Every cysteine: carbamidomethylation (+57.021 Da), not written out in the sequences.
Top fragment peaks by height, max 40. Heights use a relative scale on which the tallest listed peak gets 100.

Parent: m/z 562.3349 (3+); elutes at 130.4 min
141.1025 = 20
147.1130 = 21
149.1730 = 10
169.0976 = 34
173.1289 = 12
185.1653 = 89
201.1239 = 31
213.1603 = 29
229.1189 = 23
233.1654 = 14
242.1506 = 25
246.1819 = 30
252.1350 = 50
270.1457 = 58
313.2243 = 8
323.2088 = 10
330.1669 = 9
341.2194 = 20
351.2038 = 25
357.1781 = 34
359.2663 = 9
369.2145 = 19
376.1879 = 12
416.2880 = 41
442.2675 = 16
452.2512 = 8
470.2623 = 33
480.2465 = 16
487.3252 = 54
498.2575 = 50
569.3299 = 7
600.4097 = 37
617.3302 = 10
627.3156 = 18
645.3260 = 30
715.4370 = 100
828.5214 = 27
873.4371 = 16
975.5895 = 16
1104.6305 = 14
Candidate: IVPATVEFIDIAGLVK
Reliability: firm
PTMs: none | Chemical formula: C80H133N17O22 | Precursor error: +1.0 ppm | Share of listed intensity explained: 82% | Bond coverage: 11 of 15 | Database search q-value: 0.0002 | Taxon: Fusobacterium nucleatum | Order not shown by the fragments: I1-V2, P3-V6
Identified fragments:
y1	147.11
y2	246.18
y3	359.27
y4	416.29
y5	487.33
y6	600.41
y7	715.44
y8	828.52
y9	975.59
y10	1104.63
b2	213.16
a2	185.17
internal PA-CO	141.10
internal PA	169.10
internal TV-CO	173.13
internal TV	201.12
internal VE	229.12
internal IAG	242.15
internal PAT-H2O	252.14
internal PAT	270.15
internal TVE	330.17
internal AGLV	341.22
internal DIAG	357.18
internal VPAT	369.21
internal VEF	376.19
internal PATVE	498.26
internal PATVEF	645.33

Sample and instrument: Derived from Fusobacterium nucleatum subsp. nucleatum ATCC 23726. The digestion used trypsin. Run on Orbitrap Fusion, fragmented with HCD.